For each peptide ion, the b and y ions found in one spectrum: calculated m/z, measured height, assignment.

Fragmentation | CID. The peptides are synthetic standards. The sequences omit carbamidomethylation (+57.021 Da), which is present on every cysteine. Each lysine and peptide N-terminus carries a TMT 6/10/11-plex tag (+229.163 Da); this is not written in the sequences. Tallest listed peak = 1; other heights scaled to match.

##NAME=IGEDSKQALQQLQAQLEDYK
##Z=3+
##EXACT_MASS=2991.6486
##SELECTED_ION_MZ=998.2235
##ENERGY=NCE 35
| Product m/z | RA | assignment |
| ---: | ---: | ---: |
| 343.254 | 0.03 | b1 |
| 376.276 | 0.09 | y1 |
| 400.276 | 0.01 | b2 |
| 529.318 | 0.08 | b3 |
| 539.339 | 0.56 | y2 |
| 544.821 | 0.02 | b6++ |
| 608.851 | 0.12 | b7++ |
| 644.345 | 0.64 | b4 |
| 654.366 | 0.20 | y3 |
| 668.869 | 0.01 | y9++ |
| 700.911 | 0.26 | b9++ |
| 731.377 | 0.01 | b5 |
| 732.898 | 0.01 | y10++ |
| 764.940 | 0.51 | b10++ |
| 783.409 | 0.28 | y4 |
| 828.970 | 0.85 | b11++ |
| 853.470 | 0.01 | y12++ |
| 885.512 | 0.65 | b12++ |
| 888.988 | 0.01 | y13++ |
| 896.493 | 0.33 | y5 |
| 949.541 | 1.00 | b13++ |
| 985.060 | 0.12 | b14++ |
| 1024.551 | 0.16 | y6 |
| 1049.089 | 0.62 | b15++ |
| 1088.635 | 0.04 | b6 |
| 1095.588 | 0.42 | y7 |
| 1105.631 | 0.30 | b16++ |
| 1131.646 | 0.03 | y15++ |
| 1170.152 | 0.23 | b17++ |
| 1175.163 | 0.54 | y16++ |
| 1216.694 | 0.06 | b7 |
| 1223.647 | 0.24 | y8 |
| 1227.666 | 0.81 | b18++ |
| 1232.676 | 0.08 | y17++ |
| 1287.731 | 0.07 | b8 |
| 1297.197 | 0.01 | y18++ |
| 1309.197 | 0.13 | b19++ |
| 1325.708 | 0.20 | y19++ |
| 1336.731 | 0.15 | y9 |
| 1400.815 | 0.12 | b9 |
| 1464.790 | 0.06 | y10 |
| 1528.874 | 0.07 | b10 |
| 1592.848 | 0.05 | y11 |
| 1656.932 | 0.03 | b11 |
| 1705.932 | 0.02 | y12 |
| 1770.016 | 0.02 | b12 |
| 1776.969 | 0.01 | y13 |

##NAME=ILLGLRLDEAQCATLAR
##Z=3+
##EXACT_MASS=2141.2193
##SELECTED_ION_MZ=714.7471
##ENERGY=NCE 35
| Product m/z | RA | assignment |
| ---: | ---: | ---: |
| 230.648 | 0.10 | y4++ |
| 343.254 | 0.08 | b1 |
| 359.240 | 0.02 | y3 |
| 448.318 | 0.09 | b6++ |
| 456.338 | 0.09 | b2 |
| 460.288 | 0.05 | y4 |
| 504.860 | 0.02 | b7++ |
| 531.325 | 0.04 | y5 |
| 562.374 | 1.00 | b8++ |
| 569.422 | 0.08 | b3 |
| 624.306 | 0.01 | y11++ |
| 626.444 | 0.27 | b4 |
| 662.414 | 0.09 | b10++ |
| 691.356 | 0.13 | y6 |
| 702.357 | 0.03 | y12++ |
| 726.443 | 0.09 | b11++ |
| 739.528 | 0.07 | b5 |
| 758.899 | 0.02 | y13++ |
| 787.409 | 0.12 | y14++ |
| 806.458 | 0.10 | b12++ |
| 819.414 | 0.07 | y7 |
| 841.977 | 0.10 | b13++ |
| 843.951 | 0.16 | y15++ |
| 890.451 | 0.17 | y8 |
| 892.501 | 0.24 | b14++ |
| 900.493 | 0.44 | y16++ |
| 949.043 | 0.06 | b15++ |
| 984.561 | 0.23 | b16++ |
| 1008.713 | 0.01 | b7 |
| 1019.494 | 0.37 | y9 |
| 1123.740 | 0.02 | b8 |
| 1134.521 | 0.04 | y10 |
| 1247.605 | 0.06 | y11 |
| 1451.878 | 0.01 | b11 |

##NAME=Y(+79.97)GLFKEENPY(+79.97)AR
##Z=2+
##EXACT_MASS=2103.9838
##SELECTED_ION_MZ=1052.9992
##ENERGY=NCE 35
| Product m/z | RA | assignment |
| ---: | ---: | ---: |
| 473.200 | 0.15 | b1 |
| 489.186 | 0.08 | y3 |
| 530.221 | 0.06 | b2 |
| 586.238 | 0.98 | y4 |
| 638.841 | 0.02 | b6++ |
| 643.305 | 0.12 | b3 |
| 658.316 | 0.02 | y8++ |
| 700.281 | 0.61 | y5 |
| 703.362 | 0.03 | b7++ |
| 731.850 | 0.05 | y9++ |
| 760.384 | 0.06 | b8++ |
| 788.392 | 0.02 | y10++ |
| 790.374 | 0.19 | b4 |
| 816.903 | 0.03 | y11++ |
| 829.324 | 0.09 | y6 |
| 930.425 | 0.12 | b10++ |
| 958.367 | 0.09 | y7 |
| 965.943 | 0.19 | b11++ |
| 1147.632 | 0.36 | b5 |
| 1276.674 | 0.39 | b6 |
| 1315.625 | 0.12 | y8 |
| 1405.717 | 0.68 | b7 |
| 1462.693 | 0.12 | y9 |
| 1519.760 | 1.00 | b8 |
| 1575.777 | 0.02 | y10 |
| 1616.813 | 0.02 | b9 |
| 1632.798 | 0.10 | y11 |
| 1859.842 | 0.07 | b10 |
| 1930.879 | 0.17 | b11 |

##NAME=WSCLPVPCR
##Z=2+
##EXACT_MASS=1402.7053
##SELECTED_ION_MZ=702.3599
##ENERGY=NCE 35
| Product m/z | RA | assignment |
| ---: | ---: | ---: |
| 335.150 | 0.01 | y2 |
| 416.250 | 0.32 | b1 |
| 432.202 | 0.34 | y3 |
| 503.282 | 0.12 | b2 |
| 531.271 | 0.03 | y4 |
| 628.324 | 0.55 | y5 |
| 663.312 | 0.36 | b3 |
| 741.408 | 0.16 | y6 |
| 776.396 | 0.56 | b4 |
| 873.449 | 0.17 | b5 |
| 901.438 | 0.21 | y7 |
| 972.517 | 1.00 | b6 |
| 988.470 | 0.72 | y8 |
| 1229.601 | 0.12 | b8 |

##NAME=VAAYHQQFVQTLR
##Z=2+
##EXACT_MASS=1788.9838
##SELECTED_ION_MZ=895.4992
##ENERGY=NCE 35
| Product m/z | RA | assignment |
| ---: | ---: | ---: |
| 288.203 | 0.03 | y2 |
| 329.239 | 0.69 | b1 |
| 389.251 | 0.10 | y3 |
| 400.276 | 0.88 | b2 |
| 450.250 | 0.14 | b6++ |
| 471.313 | 1.00 | b3 |
| 514.280 | 0.26 | b7++ |
| 517.309 | 0.22 | y4 |
| 578.815 | 0.12 | y9++ |
| 587.814 | 0.45 | b8++ |
| 616.378 | 0.22 | y5 |
| 634.376 | 0.91 | b4 |
| 637.348 | 0.34 | b9++ |
| 660.346 | 0.02 | y10++ |
| 701.377 | 0.45 | b10++ |
| 731.383 | 0.38 | y12++ |
| 751.901 | 0.09 | b11++ |
| 763.446 | 0.33 | y6 |
| 771.435 | 0.48 | b5 |
| 808.443 | 0.14 | b12++ |
| 899.494 | 0.10 | b6 |
| 1019.563 | 0.55 | y8 |
| 1027.552 | 0.21 | b7 |
| 1156.622 | 0.66 | y9 |
| 1174.621 | 0.14 | b8 |
| 1273.689 | 0.14 | b9 |
| 1319.686 | 0.24 | y10 |
| 1390.723 | 0.19 | y11 |
| 1401.748 | 0.05 | b10 |
| 1461.760 | 0.24 | y12 |
| 1615.879 | 0.05 | b12 |

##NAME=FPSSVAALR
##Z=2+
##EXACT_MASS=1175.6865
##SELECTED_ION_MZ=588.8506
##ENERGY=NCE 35
| Product m/z | RA | assignment |
| ---: | ---: | ---: |
| 175.119 | 0.04 | y1 |
| 377.239 | 0.37 | b1 |
| 430.277 | 0.02 | y4 |
| 474.291 | 0.01 | b2 |
| 529.346 | 0.02 | y5 |
| 561.323 | 0.01 | b3 |
| 616.378 | 0.01 | y6 |
| 648.355 | 0.05 | b4 |
| 703.410 | 0.03 | y7 |
| 747.424 | 0.08 | b5 |
| 800.462 | 1.00 | y8 |
| 818.461 | 0.11 | b6 |
| 889.498 | 0.20 | b7 |
| 1002.582 | 0.13 | b8 |

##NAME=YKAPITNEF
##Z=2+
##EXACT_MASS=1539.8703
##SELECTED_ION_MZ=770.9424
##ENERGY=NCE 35
| Product m/z | RA | assignment |
| ---: | ---: | ---: |
| 393.234 | 0.04 | b1 |
| 459.794 | 0.03 | b4++ |
| 510.219 | 0.02 | y4 |
| 516.336 | 0.29 | b5++ |
| 566.860 | 0.14 | b6++ |
| 623.882 | 0.34 | b7++ |
| 688.403 | 1.00 | b8++ |
| 720.356 | 0.11 | y6 |
| 750.491 | 0.13 | b2 |
| 791.393 | 0.03 | y7 |
| 821.529 | 0.18 | b3 |
| 1031.665 | 0.13 | b5 |
| 1132.713 | 0.06 | b6 |
| 1148.651 | 0.06 | y8 |
| 1246.756 | 0.02 | b7 |

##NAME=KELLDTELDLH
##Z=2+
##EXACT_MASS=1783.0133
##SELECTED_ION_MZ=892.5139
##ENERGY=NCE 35
| Product m/z | RA | assignment |
| ---: | ---: | ---: |
| 269.161 | 0.03 | y2 |
| 384.188 | 0.03 | y3 |
| 497.272 | 0.03 | y4 |
| 529.337 | 0.15 | b5++ |
| 579.860 | 0.03 | b6++ |
| 587.428 | 0.04 | b1 |
| 644.382 | 0.21 | b7++ |
| 700.924 | 0.06 | b8++ |
| 716.471 | 0.06 | b2 |
| 727.362 | 0.13 | y6 |
| 758.437 | 1.00 | b9++ |
| 814.979 | 0.74 | b10++ |
| 829.555 | 0.07 | b3 |
| 842.389 | 0.06 | y7 |
| 942.639 | 0.06 | b4 |
| 1057.666 | 0.32 | b5 |
| 1068.557 | 0.01 | y9 |
| 1158.714 | 0.01 | b6 |
| 1287.756 | 0.07 | b7 |
| 1400.840 | 0.04 | b8 |
| 1515.867 | 0.18 | b9 |
| 1628.951 | 0.15 | b10 |

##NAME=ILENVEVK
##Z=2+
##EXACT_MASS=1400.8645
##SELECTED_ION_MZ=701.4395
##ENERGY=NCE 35
| Product m/z | RA | assignment |
| ---: | ---: | ---: |
| 343.254 | 0.60 | b1 |
| 376.276 | 0.47 | y1 |
| 456.338 | 0.37 | b2 |
| 475.344 | 0.67 | y2 |
| 585.381 | 0.70 | b3 |
| 604.387 | 0.50 | y3 |
| 798.492 | 0.41 | b5 |
| 817.498 | 0.65 | y5 |
| 927.535 | 0.79 | b6 |
| 946.541 | 0.55 | y6 |
| 1026.603 | 0.44 | b7 |
| 1059.625 | 1.00 | y7 |

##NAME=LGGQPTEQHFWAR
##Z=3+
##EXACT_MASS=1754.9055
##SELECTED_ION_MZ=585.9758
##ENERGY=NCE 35
| Product m/z | RA | assignment |
| ---: | ---: | ---: |
| 175.119 | 0.05 | y1 |
| 246.156 | 0.17 | y2 |
| 343.254 | 0.19 | b1 |
| 358.685 | 0.38 | y5++ |
| 400.276 | 0.13 | b2 |
| 422.714 | 0.08 | y6++ |
| 432.235 | 0.65 | y3 |
| 457.297 | 0.52 | b3 |
| 487.236 | 0.34 | y7++ |
| 537.759 | 0.22 | y8++ |
| 579.304 | 1.00 | y4 |
| 585.356 | 0.03 | b4 |
| 589.312 | 0.13 | b9++ |
| 650.315 | 0.09 | y10++ |
| 662.846 | 0.69 | b10++ |
| 678.826 | 0.05 | y11++ |
| 682.409 | 0.05 | b5 |
| 707.337 | 0.10 | y12++ |
| 716.363 | 0.84 | y5 |
| 755.886 | 0.19 | b11++ |
| 783.456 | 0.31 | b6 |
| 791.404 | 0.40 | b12++ |
| 844.421 | 0.45 | y6 |
| 912.499 | 0.40 | b7 |
| 973.464 | 0.27 | y7 |
| 1040.557 | 0.31 | b8 |
| 1074.512 | 0.06 | y8 |
| 1171.564 | 0.06 | y9 |

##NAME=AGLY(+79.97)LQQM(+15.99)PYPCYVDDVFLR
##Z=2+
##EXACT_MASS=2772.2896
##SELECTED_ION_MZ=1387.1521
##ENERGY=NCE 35
| Product m/z | RA | assignment |
| ---: | ---: | ---: |
| 435.271 | 0.02 | y3 |
| 471.313 | 0.08 | b3 |
| 534.340 | 0.33 | y4 |
| 649.367 | 0.48 | y5 |
| 714.343 | 0.12 | b4 |
| 764.394 | 0.19 | y6 |
| 827.427 | 0.20 | b5 |
| 863.462 | 0.10 | y7 |
| 909.913 | 0.03 | y14++ |
| 955.485 | 0.40 | b6 |
| 973.942 | 0.02 | y15++ |
| 1026.526 | 0.11 | y8 |
| 1030.484 | 0.03 | y16++ |
| 1083.544 | 0.47 | b7 |
| 1151.999 | 0.09 | y17++ |
| 1186.556 | 0.11 | y9 |
| 1208.541 | 0.05 | y18++ |
| 1230.579 | 0.49 | b8 |
| 1237.052 | 0.05 | y19++ |
| 1283.609 | 1.00 | y10 |
| 1327.632 | 0.19 | b9 |
| 1446.672 | 0.06 | y11 |
| 1490.695 | 0.44 | b10 |
| 1543.725 | 0.86 | y12 |
| 1587.748 | 0.04 | b11 |
| 1690.760 | 0.14 | y13 |
| 1747.779 | 0.02 | b12 |
| 1818.819 | 0.02 | y14 |
| 1910.842 | 0.03 | b13 |
| 1946.878 | 0.04 | y15 |